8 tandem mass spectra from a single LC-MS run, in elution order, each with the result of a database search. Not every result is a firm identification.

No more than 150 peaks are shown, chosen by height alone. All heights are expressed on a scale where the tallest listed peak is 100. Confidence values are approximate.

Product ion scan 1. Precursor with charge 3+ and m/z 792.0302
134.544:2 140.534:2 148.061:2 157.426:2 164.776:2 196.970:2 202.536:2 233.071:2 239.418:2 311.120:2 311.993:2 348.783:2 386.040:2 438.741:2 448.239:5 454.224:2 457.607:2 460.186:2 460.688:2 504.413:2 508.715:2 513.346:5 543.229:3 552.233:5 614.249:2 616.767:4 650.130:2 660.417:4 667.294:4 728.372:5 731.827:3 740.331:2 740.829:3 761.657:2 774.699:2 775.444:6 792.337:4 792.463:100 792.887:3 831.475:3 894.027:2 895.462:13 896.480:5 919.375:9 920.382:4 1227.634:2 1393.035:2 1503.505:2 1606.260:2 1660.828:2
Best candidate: HGHNETDQPSFTQPLM(ox)YKK(succ) (uncertain, 55%); alternatively HGHNETDQPSFTQPLM(ox)YK(succ)K (outside chance, 5%)
Positional isomers that this scan does not fully resolve.
Neutral mass: 2373.069 Da
Peak annotations, taking the likeliest candidate:
y6+	895.46
b8+	919.38
b10++	552.23
y6++	448.24
y11++	728.37
b8+ 13C	920.38
b11-H2O++	616.77
b12-H2O++	667.29
b10-H2O++	543.23
b13++ 13C	740.83
b8++	460.19
b13++	740.33
b8++ 13C	460.69
b9++	508.72

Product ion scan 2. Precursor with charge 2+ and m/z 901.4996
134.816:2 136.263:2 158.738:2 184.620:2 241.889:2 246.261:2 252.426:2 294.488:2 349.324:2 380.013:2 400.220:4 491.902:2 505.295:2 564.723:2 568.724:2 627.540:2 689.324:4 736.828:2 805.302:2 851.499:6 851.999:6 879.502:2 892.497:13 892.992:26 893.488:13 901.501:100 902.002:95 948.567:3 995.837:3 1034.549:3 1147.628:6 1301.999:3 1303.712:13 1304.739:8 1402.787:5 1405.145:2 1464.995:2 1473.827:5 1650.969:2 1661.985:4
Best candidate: QTVAVGVIK(succ)SVDKTEK (favoured, 75%); alternatively QTVAVGVIKSVDK(succ)TEK (outside chance, 10%)
Positional isomers that this scan does not fully resolve.
Neutral mass: 1800.985 Da
Peak annotations, taking the likeliest candidate:
prec++	901.50
prec++ 13C	902.00
prec-NH3++	892.99
prec-NH3++ 13C	893.49
y11+	1303.71
prec-H2O++	892.50
y9+	1147.63
y13+	1473.83
y12+	1402.79
b4+	400.22
y8+	1034.55
y4+	505.30

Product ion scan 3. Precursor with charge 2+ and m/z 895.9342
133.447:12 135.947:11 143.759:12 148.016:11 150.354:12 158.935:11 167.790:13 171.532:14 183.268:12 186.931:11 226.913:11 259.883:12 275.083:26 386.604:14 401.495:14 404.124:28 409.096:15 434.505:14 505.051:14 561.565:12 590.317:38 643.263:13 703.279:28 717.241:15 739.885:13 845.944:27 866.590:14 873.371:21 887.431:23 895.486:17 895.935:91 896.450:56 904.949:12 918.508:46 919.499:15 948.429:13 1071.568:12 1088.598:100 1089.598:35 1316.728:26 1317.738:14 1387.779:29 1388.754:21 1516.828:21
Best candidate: NC(cam)EAK(succ)GLSQISNEIK (probable, 90%)
Molecular formula: C73H123N21O29S
Theoretical neutral mass: 1789.8516 Da
Explained intensity: 50%
Neutral mass: 1789.854 Da
Order not fixed by the main ion series: N1-C2, G6-L7, S8-I10, S11-K15
Peak annotations:
y10+	1088.60
prec++	895.94
y8+	918.51
y5+	590.32
y10+ 13C	1089.60
b3+	404.12
b5+	703.28
y11+	1316.73
b2+	275.08
prec-NH3++	887.43
b7+	873.37
y11+ 13C	1317.74
y10-NH3+	1071.57

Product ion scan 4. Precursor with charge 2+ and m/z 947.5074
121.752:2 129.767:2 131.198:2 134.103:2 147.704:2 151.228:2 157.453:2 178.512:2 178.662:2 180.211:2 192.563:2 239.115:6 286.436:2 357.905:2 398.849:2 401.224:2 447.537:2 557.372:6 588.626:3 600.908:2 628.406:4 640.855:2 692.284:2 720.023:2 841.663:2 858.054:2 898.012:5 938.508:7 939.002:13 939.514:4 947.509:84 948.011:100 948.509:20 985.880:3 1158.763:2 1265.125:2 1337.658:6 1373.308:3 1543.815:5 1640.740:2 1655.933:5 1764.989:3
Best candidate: HTLSWQK(succ)DVAAPVTLK (uncertain, 60%)
Neutral mass: 1893.000 Da
Peak annotations:
prec++ 13C	948.01
prec++	947.51
prec++ 13C2	948.51
prec-NH3++	939.00
prec-H2O++	938.51
b2+	239.12
y5+	557.37
b11+	1337.66
y14+	1655.93
y6+	628.41

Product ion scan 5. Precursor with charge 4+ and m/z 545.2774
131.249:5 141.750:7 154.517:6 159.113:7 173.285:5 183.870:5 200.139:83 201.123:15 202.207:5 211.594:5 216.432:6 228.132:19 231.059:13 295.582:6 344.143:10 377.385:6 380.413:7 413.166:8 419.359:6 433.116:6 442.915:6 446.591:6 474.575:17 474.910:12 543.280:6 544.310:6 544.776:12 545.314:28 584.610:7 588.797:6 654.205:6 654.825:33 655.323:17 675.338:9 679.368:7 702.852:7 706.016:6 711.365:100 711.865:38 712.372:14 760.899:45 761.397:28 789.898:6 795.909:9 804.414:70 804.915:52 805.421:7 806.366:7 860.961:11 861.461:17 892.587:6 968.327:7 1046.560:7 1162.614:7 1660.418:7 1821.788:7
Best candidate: NIDDLSVLM(ox)DHVKQIGHK(succ) (favoured, 75%); alternatively NIDDLSVLM(ox)DHVK(succ)QIGHK (outside chance, 15%)
Positional isomers that this scan does not fully resolve.
Neutral mass: 2177.080 Da
Peak annotations, taking the likeliest candidate:
y11++	711.37
a2+	200.14
y13++	804.41
y13++ 13C	804.92
y12++	760.90
y11++ 13C	711.87
y10++	654.83
y12++ 13C	761.40
b2+	228.13
y14++ 13C	861.46
y11+++	474.58
y10++ 13C	655.32
internal-LS	201.12
y11++ 13C2	712.37
internal-DD	231.06
y11+++ 13C	474.91
y14++	860.96
internal-IDD	344.14
y13-NH3++	795.91
y8+	1046.56
y11-CH4SO++	679.37
y11-NH3++	702.85
y13++ 13C2	805.42

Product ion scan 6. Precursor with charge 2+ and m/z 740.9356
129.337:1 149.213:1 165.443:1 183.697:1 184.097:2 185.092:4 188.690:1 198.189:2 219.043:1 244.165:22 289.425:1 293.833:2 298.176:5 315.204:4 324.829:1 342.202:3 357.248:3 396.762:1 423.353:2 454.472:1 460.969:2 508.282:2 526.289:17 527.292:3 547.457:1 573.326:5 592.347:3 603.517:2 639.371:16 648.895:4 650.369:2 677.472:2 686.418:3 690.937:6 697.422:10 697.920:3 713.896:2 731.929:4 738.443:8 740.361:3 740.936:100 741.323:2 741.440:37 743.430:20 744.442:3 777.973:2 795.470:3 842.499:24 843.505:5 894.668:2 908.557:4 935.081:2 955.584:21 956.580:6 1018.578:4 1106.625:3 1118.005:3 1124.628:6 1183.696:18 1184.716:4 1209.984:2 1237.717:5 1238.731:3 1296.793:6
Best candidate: SPIK(succ)IVGLSELPK (secure, 99%)
Molecular formula: C68H117N15O21
Theoretical neutral mass: 1479.8548 Da
Explained intensity: 85%
Neutral mass: 1479.857 Da
Order not fixed by the main ion series: S9-E10, P12-K13
Peak annotations:
prec++	740.94
prec++ 13C	741.44
y8+	842.50
y2+	244.17
y9+	955.58
y7+	743.43
y10+	1183.70
b4+	526.29
b5+	639.37
y12++	697.42
b6+	738.44
y9+ 13C	956.58
y11+	1296.79
b10+	1124.63
y8+ 13C	843.51
b11+	1237.72
b3+	298.18
y5+	573.33
y11++	648.90
b2+	185.09
b8+	908.56
prec-H2O++	731.93
y6+	686.42
y10++	592.35
b10-H2O+	1106.63
y3+	357.25
b4+ 13C	527.29
b7+	795.47
y12++ 13C	697.92
internal-IK(succ)	342.20
b4-H2O+	508.28

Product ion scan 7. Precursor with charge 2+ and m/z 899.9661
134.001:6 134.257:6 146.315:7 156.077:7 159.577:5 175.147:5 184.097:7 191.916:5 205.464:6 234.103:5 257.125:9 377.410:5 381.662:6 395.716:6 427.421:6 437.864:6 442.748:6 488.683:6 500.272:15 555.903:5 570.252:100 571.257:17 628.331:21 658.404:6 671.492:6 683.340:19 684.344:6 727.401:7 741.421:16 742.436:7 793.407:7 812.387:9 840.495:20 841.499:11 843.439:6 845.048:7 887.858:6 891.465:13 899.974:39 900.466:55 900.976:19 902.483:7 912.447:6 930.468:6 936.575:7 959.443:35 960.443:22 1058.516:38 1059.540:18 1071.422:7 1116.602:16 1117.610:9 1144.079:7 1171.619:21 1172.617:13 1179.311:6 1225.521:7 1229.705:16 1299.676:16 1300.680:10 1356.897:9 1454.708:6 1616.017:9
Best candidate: LTGK(succ)QIVFEIPSETH (secure, 99%)
Molecular formula: C81H127N19O27
Theoretical neutral mass: 1797.9149 Da
Explained intensity: 62%
Neutral mass: 1797.918 Da
Order not fixed by the main ion series: T2-K4, P11-E13
Peak annotations:
y5+	570.25
prec++	899.97
y9+	1058.52
y8+	959.44
y8+ 13C	960.44
b5+	628.33
y10+	1171.62
b7+	840.50
y6+	683.34
y5+ 13C	571.26
b10+	1229.71
b6+	741.42
y11+	1299.68
b9+	1116.60
b4+	500.27
prec-NH3++	891.47
y10+ 13C	1172.62
b7+ 13C	841.50
y11+ 13C	1300.68
y2+	257.13
b9+ 13C	1117.61
y7+	812.39
y1+	156.08
y6+ 13C	684.34
y14++	843.44

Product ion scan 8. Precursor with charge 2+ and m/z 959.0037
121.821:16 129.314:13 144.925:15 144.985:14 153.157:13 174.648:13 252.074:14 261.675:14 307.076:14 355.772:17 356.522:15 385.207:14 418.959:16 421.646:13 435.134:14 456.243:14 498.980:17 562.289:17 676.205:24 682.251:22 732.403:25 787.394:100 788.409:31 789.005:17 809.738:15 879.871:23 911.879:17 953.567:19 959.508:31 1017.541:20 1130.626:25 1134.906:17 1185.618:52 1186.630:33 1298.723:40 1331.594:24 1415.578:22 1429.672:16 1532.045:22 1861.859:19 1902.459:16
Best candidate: GDVLAYLGK(succ)IPQDSVNK (probable, 90%)
Molecular formula: C85H137N21O29
Theoretical neutral mass: 1915.9891 Da
Explained intensity: 38%
Neutral mass: 1915.993 Da
Order not fixed by the main ion series: G1-L4, G8-K9, P11-Q12, D13-K17
Peak annotations:
y7+	787.39
y10+	1185.62
y11+	1298.72
y10+ 13C	1186.63
b7+	732.40
b10+	1130.63
b9+	1017.54
y5+	562.29
b5+	456.24
b4+	385.21

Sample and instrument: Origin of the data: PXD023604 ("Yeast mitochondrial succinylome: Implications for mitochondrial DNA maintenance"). The material is from Saccharomyces cerevisiae. Sample details: material: mitochondria (mitoplasts); genotype: wild type; extract: anti-succinyllysine enrichment. Digest: trypsin. The fragmentation method was HCD, and the measurements were made on LTQ Orbitrap Elite.